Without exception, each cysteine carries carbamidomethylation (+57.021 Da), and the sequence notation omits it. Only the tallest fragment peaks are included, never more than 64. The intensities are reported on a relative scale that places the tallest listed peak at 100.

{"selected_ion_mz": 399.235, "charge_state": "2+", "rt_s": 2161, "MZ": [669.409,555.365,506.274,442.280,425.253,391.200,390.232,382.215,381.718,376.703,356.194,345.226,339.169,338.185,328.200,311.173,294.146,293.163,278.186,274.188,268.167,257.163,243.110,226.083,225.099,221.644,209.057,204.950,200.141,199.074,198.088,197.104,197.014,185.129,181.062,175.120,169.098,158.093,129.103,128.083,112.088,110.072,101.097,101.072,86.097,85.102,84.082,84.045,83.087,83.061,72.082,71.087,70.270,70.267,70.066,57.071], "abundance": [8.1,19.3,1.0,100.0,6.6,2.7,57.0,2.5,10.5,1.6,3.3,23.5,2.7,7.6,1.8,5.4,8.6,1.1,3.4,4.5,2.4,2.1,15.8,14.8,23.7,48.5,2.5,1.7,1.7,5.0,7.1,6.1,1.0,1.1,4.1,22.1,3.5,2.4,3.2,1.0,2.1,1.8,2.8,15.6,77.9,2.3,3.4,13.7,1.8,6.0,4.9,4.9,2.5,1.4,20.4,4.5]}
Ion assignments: 70.066: Imm-P; 72.082: Imm-V; 84.045: Imm-Q-NH3; 86.097: Imm-L/I; 101.072: a1; 112.088: Imm-R-NH3; 158.093: y1-NH3; 169.098: PA internal; 175.120: y1; 221.644: y4^2; 225.099: b2-H2O; 226.083: b2-NH3; 243.110: b2; 257.163: y2-NH3; 268.167: PAV internal; 274.188: y2; 278.186: y5^2; 328.200: a3; 338.185: b3-H2O; 339.169: b3-NH3; 345.226: y3; 356.194: b3; 390.232: prec-H2O^2; 425.253: y4-NH3; 442.280: y4; 506.274: b5-H2O; 555.365: y5; 669.409: y6
Ranked matches:
* QNLPAVR 99%
Chemical formula: C34H60N12O10; Calculated mass: 796.4555 Da; Bonds covered: 6 of 6; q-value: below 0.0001; Precursor neutral mass: 796.455 Da

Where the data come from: The digesting enzyme was trypsin. Instrument: Q Exactive.